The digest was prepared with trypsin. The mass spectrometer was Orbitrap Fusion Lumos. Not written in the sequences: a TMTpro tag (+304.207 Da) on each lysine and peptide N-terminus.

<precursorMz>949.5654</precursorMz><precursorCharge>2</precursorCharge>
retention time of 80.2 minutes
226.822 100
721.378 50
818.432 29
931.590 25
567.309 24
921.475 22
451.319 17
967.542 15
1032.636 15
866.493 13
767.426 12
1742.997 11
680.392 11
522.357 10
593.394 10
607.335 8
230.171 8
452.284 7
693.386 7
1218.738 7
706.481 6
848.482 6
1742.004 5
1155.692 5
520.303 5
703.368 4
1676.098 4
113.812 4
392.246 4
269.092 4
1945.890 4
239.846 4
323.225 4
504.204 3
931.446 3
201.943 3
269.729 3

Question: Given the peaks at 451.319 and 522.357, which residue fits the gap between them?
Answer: The interval measures 71.038 and matches alanine (A), residue mass 71.037.

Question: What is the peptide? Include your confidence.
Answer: FDISVTPQLAAK [near certain, 99%]

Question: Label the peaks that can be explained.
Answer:
ion	m/z
y1	451.319
b1	452.284
y2	522.357
b2	567.309
y3	593.394
b3	680.392
y4	706.481
b4	767.426
b5-H2O	848.482
b5	866.493
y6	931.590
b6	967.542
y7	1032.636
y9	1218.738